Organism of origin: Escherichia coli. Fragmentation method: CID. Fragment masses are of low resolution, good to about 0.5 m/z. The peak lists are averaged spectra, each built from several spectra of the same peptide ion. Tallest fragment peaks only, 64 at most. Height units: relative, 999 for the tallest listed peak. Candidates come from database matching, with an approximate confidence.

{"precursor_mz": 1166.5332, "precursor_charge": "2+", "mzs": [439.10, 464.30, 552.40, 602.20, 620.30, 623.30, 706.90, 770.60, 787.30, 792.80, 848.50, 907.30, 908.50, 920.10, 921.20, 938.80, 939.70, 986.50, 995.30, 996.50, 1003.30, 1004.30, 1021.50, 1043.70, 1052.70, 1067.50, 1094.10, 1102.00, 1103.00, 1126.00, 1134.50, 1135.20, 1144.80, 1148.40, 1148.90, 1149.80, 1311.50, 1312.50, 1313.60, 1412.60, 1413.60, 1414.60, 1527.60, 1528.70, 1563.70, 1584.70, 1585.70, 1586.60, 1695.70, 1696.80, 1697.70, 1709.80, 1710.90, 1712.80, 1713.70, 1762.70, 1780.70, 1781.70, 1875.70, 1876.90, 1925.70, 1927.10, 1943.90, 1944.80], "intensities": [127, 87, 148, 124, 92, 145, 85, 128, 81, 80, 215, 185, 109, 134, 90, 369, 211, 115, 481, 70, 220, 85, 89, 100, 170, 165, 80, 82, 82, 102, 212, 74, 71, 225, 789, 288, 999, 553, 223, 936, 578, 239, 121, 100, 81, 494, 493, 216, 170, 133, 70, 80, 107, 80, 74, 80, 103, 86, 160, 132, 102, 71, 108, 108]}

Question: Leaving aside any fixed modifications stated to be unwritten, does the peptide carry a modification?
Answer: Yes. Modification list: carbamidomethylation on C12.

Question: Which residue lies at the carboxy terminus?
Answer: Lysine [K].

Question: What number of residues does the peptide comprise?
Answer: The peptide is 19 residues long.

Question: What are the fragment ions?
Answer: y4 = 552.40 | y5 = 623.30 | y6 = 770.60 | y7 = 907.30 | y8 = 1067.50 | y10 = 1311.50 | y11 = 1412.60 | y11^2+ = 706.90 | y12 = 1527.60 | y13 = 1584.70 | y13^2+ = 792.80 | y14 = 1712.80 | y15 = 1875.70 | y15^2+ = 938.80 | y16^2+ = 995.30 | y17^2+ = 1052.70 | y18^2+ = 1102.00 | b5 = 620.30 | b9 = 1021.50 | b14 = 1709.80 | b15 = 1780.70 | b16 = 1943.90 | y14-17 = 1695.70 | b4-18 = 439.10 | b5-18 = 602.20 | b7-18 = 787.30 | b9-18 = 1003.30 | b15-18 = 1762.70 | b16-18 = 1925.70 | b9-18 isotope = 1004.30 | y10 isotope = 1312.50 | y11 isotope = 1413.60 | y12 isotope = 1528.70 | y13 isotope = 1585.70 | y14-17 isotope = 1696.80 | y14 isotope = 1713.70 | b15 isotope = 1781.70 | b16 isotope = 1944.80

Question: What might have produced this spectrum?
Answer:
#1 EVDIYQGDTPFC(cam)HFAYIEK - 99%

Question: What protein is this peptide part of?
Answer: Probable protein adenylyltransferase Fic (fic, P20605), residues 79 to 97.

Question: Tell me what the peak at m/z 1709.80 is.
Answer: The ion b14 accounts for m/z 1709.80: the first 14 residues (EVDIYQGDTPFCHF), charge 1+.